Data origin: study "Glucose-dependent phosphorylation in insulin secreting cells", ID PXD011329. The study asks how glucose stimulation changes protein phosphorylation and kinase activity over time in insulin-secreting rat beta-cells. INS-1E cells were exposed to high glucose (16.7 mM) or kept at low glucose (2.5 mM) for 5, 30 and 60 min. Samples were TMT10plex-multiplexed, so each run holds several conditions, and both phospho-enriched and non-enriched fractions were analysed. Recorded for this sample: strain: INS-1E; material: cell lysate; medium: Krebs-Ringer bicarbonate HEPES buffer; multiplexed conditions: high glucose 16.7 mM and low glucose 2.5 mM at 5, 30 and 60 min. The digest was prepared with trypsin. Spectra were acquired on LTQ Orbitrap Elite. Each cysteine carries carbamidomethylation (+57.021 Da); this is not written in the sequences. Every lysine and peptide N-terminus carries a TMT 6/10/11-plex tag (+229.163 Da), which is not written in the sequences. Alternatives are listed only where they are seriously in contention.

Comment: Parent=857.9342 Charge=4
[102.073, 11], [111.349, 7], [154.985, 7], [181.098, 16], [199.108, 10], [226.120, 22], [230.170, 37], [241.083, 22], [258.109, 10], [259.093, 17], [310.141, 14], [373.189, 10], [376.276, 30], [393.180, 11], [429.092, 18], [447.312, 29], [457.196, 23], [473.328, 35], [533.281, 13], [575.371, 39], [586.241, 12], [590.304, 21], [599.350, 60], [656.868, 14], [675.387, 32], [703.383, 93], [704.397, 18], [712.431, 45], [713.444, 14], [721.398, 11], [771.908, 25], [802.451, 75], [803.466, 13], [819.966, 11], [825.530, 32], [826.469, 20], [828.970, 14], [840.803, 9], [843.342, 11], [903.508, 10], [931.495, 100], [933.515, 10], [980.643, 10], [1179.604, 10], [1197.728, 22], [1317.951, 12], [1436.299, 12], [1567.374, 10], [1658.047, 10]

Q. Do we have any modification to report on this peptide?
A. Modifications to report: none.

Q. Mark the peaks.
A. 376.276: y1 +K; 447.312: y2 +A; 575.371: y3 +Q; 712.431: y4 +H; 599.350: y8(2+); 656.868: y9(2+) +D; 771.908: y11(2+) +TE; 533.281: b3 +SSE; 590.304: b4 +G; 703.383: b5 +L; 802.451: b6 +V; 931.495: b7 +E; 675.387: a5; 181.098: internal-PT-H2O; 199.108: internal-PT; 226.120: internal-PQ; 241.083: internal-EE-H2O; 258.109: internal-EQ; 259.093: internal-EE; 373.189: internal-PQF; 457.196: internal-EPTE; 230.170: intact tag

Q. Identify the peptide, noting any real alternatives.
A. SSEGLVEPTEEEEQLTEDPQFLHQAK, 99%